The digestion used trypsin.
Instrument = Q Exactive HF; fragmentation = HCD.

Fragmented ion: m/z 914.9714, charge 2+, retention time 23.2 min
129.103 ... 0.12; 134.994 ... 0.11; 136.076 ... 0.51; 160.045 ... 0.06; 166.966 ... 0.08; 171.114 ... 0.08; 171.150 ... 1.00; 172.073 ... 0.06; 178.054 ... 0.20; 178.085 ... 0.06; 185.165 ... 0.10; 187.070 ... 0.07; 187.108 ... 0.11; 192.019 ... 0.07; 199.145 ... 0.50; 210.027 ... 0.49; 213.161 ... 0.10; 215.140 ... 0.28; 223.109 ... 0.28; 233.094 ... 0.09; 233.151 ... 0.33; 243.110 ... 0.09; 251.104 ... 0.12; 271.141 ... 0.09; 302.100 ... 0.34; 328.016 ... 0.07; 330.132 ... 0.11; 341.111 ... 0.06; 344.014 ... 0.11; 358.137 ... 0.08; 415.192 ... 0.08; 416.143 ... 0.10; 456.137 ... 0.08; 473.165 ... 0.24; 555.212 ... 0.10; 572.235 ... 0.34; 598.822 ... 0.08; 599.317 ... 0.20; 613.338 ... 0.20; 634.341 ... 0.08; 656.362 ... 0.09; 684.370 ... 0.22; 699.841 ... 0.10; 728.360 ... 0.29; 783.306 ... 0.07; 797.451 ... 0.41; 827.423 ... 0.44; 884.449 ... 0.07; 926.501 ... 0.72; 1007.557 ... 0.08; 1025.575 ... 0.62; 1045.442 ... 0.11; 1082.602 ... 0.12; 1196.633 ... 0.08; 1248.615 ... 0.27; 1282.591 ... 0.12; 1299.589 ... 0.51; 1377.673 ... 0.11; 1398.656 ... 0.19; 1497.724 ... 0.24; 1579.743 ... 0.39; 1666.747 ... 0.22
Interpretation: VVGNDKALEVGNADDVLT
P(correct): 0.99
Could also be: none
Modified residues: none
Elemental formula: C77H129N21O30
Precursor mass error: +3.7 ppm
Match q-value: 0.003
Stretches of unproven order: G3-K6, L17-T18
Matched peaks:
171.150	a2
172.073	int(GN)
185.165	int(VL-CO)
199.145	b2
213.161	int(VL)
215.140	y2-H2O
233.151	y2
243.110	int(GNA)
271.141	int(VGN)
302.100	int(ADD)
330.132	int(DDV)
358.137	int(GNAD)
416.143	int(NADD)
598.822	b12^2
613.338	b6
634.341	b13^2
684.370	b7
797.451	b8
926.501	b9
1007.557	b10-H2O
1025.575	b10
1082.602	b11
1196.633	b12
1497.724	b15